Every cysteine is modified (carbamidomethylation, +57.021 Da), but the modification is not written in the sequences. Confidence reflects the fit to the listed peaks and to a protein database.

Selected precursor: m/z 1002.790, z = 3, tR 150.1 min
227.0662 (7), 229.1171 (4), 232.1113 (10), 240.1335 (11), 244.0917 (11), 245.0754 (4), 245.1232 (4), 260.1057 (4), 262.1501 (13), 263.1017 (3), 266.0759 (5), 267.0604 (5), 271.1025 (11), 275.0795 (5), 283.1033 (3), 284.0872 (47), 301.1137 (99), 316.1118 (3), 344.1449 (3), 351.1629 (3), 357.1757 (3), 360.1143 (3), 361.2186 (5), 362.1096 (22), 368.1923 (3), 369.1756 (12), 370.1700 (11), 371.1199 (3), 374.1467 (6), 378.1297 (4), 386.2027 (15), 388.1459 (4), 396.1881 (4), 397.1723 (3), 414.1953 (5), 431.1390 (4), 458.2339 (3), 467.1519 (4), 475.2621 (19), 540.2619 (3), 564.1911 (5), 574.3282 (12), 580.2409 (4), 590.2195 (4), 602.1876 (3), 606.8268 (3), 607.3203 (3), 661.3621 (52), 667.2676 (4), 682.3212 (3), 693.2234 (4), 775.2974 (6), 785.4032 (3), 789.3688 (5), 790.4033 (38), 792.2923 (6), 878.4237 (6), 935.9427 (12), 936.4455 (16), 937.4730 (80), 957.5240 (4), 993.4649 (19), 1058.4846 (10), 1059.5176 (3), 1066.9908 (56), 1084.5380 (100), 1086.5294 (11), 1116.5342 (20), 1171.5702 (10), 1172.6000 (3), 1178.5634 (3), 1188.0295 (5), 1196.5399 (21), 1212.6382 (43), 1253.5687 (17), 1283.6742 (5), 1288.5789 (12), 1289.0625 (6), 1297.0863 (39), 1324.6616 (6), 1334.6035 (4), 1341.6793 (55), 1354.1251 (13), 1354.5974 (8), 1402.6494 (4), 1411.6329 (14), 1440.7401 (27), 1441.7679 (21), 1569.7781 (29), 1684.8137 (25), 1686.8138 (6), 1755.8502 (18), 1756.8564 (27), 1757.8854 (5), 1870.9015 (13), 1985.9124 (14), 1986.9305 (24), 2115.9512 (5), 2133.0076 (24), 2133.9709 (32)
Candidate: GQDISNCVFDDADEVEKFFESVNVSR
How sure: firm, 99%
Lower-ranked matches: none
Modified residues: only the fixed ones | Intensity explained: 81% | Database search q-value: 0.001 | Protein match: CLIC2 (MEDL_67841, A0A8S3VMX2) | Species: Mytilus edulis | Neutral mass: 3005.348 Da
Annotation: 227.0662 (internal DE-H2O); 229.1171 (internal DI); 232.1113 (internal CV-CO); 244.0917 (internal QD); 245.0754 (internal DE); 245.1232 (y2-NH3); 260.1057 (internal CV); 262.1501 (y2); 263.1017 (internal FD); 275.0795 (internal NC); 283.1033 (b3-H2O); 284.0872 (b3-NH3); 301.1137 (b3); 316.1118 (internal ADE); 344.1449 (internal DEV); 357.1757 (internal QDI); 361.2186 (y3); 362.1096 (internal SNC); 374.1467 (internal NCV); 378.1297 (internal FDD); 386.2027 (a4); 396.1881 (b4-H2O); 397.1723 (b4-NH3); 414.1953 (b4); 431.1390 (internal DADE); 458.2339 (y4-NH3); 475.2621 (y4); 574.3282 (y5); 606.8268 (y10++); 661.3621 (y6); 775.2974 (b7); 785.4032 (y13++); 790.4033 (y7); 878.4237 (y15++); 935.9427 (y16++); 936.4455 (y16++ iso1); 937.4730 (y8); 993.4649 (y17++); 1058.4846 (y18-NH3++); 1066.9908 (y18++); 1084.5380 (y9); 1116.5342 (y19++); 1188.0295 (y20-NH3++); 1196.5399 (y20++); 1212.6382 (y10); 1253.5687 (y21++); 1288.5789 (y22-NH3++); 1297.0863 (y22++); 1324.6616 (y11-NH3); 1341.6793 (y11); 1440.7401 (y12); 1569.7781 (y13); 1684.8137 (y14); 1755.8502 (y15); 1756.8564 (y15 iso1); 1870.9015 (y16); 1985.9124 (y17); 1986.9305 (y17 iso1); 2115.9512 (y18-NH3); 2133.0076 (y18)

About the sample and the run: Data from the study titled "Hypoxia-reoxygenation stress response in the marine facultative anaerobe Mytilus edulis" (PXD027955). The sample was sourced from Mytilus edulis. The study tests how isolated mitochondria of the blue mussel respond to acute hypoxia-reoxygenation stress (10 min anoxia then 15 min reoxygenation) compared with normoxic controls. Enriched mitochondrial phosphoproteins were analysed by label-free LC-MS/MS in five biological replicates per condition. Conditions of this sample: material: digestive gland mitochondria; extract: phosphoprotein enrichment; treatment: normoxic control. Proteins were cut into peptides with trypsin. Acquisition instrument: Q Exactive.